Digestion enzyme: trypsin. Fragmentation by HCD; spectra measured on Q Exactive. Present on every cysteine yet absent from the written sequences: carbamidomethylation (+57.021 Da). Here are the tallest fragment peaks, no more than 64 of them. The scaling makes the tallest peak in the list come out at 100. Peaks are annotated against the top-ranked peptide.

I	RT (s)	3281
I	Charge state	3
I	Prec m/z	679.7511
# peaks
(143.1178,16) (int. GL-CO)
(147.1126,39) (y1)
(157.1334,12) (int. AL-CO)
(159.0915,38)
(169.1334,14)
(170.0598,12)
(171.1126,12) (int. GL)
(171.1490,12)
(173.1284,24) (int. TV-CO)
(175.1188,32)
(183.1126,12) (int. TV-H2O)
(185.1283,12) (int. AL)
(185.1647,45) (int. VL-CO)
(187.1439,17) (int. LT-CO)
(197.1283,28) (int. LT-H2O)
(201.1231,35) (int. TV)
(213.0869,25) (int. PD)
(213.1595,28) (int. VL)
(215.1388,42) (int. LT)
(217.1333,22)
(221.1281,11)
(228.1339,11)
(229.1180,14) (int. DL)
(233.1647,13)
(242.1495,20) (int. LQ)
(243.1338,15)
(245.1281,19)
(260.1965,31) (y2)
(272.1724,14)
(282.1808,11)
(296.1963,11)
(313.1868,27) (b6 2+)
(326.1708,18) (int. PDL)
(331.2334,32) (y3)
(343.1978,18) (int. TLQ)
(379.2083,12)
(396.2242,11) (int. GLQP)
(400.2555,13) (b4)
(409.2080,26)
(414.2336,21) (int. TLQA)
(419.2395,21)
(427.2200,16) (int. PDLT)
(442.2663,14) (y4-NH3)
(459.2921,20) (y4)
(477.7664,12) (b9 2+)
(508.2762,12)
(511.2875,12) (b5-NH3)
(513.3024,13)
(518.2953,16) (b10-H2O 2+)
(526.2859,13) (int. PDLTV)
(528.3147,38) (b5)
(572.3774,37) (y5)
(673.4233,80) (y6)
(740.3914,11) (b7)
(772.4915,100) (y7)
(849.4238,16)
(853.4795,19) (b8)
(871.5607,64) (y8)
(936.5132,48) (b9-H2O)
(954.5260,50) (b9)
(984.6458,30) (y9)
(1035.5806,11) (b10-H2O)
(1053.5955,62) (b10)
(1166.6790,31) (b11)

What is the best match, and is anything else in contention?
KTGLQPDLTVLVVTLQALK
Conf.: 0.99

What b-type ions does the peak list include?
b4, b5, b6, b7, b8, b9, b10 and b11.

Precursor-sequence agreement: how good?
The m/z should be 679.7488 in theory, so the error is +3.4 ppm.